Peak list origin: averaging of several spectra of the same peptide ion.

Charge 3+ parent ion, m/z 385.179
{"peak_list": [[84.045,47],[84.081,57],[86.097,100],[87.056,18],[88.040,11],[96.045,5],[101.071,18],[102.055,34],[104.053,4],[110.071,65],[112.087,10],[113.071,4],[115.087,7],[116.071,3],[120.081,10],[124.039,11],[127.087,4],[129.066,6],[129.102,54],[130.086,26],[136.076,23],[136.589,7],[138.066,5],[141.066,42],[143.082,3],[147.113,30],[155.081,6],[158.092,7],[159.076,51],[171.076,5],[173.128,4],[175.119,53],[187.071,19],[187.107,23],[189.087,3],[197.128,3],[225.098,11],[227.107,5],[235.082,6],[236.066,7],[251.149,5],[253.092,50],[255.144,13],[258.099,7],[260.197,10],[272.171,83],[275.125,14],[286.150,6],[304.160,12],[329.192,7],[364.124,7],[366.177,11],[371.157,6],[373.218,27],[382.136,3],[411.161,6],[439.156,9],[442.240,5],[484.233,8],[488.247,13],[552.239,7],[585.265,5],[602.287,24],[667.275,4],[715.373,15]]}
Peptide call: GEDHINN(+0.98)TPR
Confidence: good, 95%
Lower-ranked matches: GEDHIN(+0.98)NTPR (speculative, 5%)
PTMs: deamidation on N7 | Elemental formula: C46H72N16O19 | Calculated monoisotopic mass: 1152.5160 Da | Cleavages seen: 8 of 9 | Species: Escherichia coli
What each peak is (first sequence):
m/z 86.097: imm L/I
m/z 272.171: y2
m/z 110.071: imm H
m/z 175.119: y1
m/z 159.076: a2
m/z 253.092: internal DH
m/z 84.045: imm E-18
m/z 102.055: imm E
m/z 373.218: y3
m/z 602.287: y5
m/z 187.071: b2
m/z 87.056: imm N
m/z 715.373: y6
m/z 255.144: y2-17
m/z 488.247: y4
m/z 366.177: y9^3+
m/z 225.098: internal DH-28
m/z 88.040: imm D
m/z 112.087: imm R-17
m/z 439.156: b4
m/z 484.233: y8^2+
m/z 364.124: internal EDH-18
m/z 158.092: y1-17
m/z 552.239: b5
m/z 136.589: y2^2+
m/z 411.161: a4
m/z 585.265: y5-17
m/z 251.149: internal HI
m/z 382.136: internal EDH

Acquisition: Material from Escherichia coli was analysed. The experiment used HCD for fragmentation.